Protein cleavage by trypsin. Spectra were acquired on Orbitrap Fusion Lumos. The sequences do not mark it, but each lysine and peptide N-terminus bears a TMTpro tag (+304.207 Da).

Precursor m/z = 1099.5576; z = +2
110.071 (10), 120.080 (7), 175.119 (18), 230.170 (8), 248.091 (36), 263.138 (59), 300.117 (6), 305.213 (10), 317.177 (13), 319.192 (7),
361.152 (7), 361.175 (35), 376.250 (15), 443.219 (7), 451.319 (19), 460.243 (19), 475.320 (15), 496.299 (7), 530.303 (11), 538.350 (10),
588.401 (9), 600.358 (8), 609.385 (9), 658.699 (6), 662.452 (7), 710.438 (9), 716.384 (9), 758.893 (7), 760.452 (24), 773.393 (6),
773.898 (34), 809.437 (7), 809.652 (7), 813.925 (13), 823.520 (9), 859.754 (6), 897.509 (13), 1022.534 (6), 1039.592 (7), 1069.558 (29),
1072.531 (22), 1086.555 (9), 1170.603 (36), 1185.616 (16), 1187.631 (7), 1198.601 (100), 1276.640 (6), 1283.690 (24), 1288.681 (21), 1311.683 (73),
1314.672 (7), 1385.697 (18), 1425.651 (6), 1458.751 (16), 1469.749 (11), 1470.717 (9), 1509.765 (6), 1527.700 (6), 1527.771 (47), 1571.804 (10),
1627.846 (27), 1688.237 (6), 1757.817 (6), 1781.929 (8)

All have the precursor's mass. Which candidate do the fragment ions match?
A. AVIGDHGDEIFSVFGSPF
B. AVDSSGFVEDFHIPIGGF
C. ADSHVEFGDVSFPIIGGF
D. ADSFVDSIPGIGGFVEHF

Option A, AVIGDHGDEIFSVFGSPF. A count of matched b and y ions gives 11 for A, 2 for B, 1 for C and 1 for D.

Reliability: 0.99
Fragment annotation:
1198.601 → b9
1311.683 → b10
263.138 → y2
1527.771 → b12-H2O
1170.603 → a9
1069.558 → b8
760.452 → b5
1283.690 → a10
1458.751 → b11
376.250 → b1
475.320 → b2
897.509 → b6
813.925 → b13-H2O++
305.213 → whole tag
110.071 → Imm-H
588.401 → b3
120.080 → Imm-F
773.393 → b12++